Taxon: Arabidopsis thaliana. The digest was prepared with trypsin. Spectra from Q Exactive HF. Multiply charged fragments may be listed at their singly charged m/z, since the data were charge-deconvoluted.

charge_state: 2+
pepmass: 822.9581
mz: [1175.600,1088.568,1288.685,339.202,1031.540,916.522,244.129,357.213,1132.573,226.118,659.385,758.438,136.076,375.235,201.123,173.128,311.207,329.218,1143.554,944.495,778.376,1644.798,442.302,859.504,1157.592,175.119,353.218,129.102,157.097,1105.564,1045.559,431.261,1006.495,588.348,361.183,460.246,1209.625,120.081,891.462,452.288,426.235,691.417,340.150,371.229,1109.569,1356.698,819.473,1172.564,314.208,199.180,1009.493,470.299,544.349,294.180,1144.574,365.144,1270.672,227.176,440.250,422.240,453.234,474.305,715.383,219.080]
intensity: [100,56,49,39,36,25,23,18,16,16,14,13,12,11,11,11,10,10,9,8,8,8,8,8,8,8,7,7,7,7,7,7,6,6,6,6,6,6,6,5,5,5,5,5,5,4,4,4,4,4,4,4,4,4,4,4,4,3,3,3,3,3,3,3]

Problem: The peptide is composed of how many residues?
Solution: 17 amino acid residues.

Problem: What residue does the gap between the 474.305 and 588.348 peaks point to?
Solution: A residue mass of 114.043, that of asparagine (N), matches the observed gap of 114.043.

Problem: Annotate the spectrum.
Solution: 175.119 y1; 375.235 y3; 474.305 y4; 588.348 y5; 659.385 y6; 859.504 y8; 916.522 y9; 1031.540 y10; 1088.568 y11; 1175.600 y12; 1288.685 y13; 157.097 b2; 244.129 b3; 357.213 b4; 470.299 b5; 1270.672 b14; 1157.592 y12-H2O; 226.118 b3-H2O; 339.202 b4-H2O; 452.288 b5-H2O; 129.102 a2; 329.218 a4; 442.302 a5; 173.128 internal SI-CO; 199.180 internal IL-CO; 201.123 internal SI; 227.176 internal IL; 314.208 internal SIL; 371.229 internal ILSG

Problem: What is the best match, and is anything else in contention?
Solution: GVSILSGN(deam)GTVANVSLR, almost certain, 99%

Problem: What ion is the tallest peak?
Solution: The ion observed at m/z 1175.600 is y12. It represents the last 12 residues (SGNGTVANVSLR), charge 1+.